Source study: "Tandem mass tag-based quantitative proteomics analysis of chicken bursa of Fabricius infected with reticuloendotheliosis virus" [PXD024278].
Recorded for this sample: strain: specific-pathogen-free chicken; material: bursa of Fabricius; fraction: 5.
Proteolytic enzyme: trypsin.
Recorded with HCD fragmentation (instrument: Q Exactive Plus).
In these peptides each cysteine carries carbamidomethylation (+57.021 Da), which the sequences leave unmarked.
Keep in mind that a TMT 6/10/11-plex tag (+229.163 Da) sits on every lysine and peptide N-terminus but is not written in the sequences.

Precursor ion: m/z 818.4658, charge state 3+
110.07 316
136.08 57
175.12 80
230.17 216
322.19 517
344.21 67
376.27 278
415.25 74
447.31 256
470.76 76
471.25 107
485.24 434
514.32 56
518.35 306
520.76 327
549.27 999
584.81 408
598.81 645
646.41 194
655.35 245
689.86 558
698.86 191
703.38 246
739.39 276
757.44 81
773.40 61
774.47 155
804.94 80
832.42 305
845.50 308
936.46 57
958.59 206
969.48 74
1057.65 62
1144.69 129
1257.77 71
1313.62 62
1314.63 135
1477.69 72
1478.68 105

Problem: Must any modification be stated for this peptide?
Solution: Negative.

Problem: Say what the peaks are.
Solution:
y1 +K	376.27
y2 +A	447.31
y3 +A	518.35
y4 +Q	646.41
y5 +Q	774.47
y6 +A	845.50
y7 +L	958.59
y8 +V	1057.65
y9 +S	1144.69
y10 +I	1257.77
b5	703.38
b6 +E	832.42
b7 +H	969.48
b7^2	485.24
b8^2 +A	520.76
b9^2 +G	549.27
b10^2 +V	598.81
b11^2 +I	655.35
b12^2 +S	698.86
b14^2 +VL	804.94
y5-NH3	757.44
b12-H2O^2	689.86
b13-H2O^2	739.39
H immonium	110.07
cleaved tag	230.17

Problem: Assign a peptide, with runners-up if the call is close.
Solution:
  GTLSDEHAGVISVLAQQAAK (very strong)

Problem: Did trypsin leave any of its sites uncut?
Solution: Zero missed sites.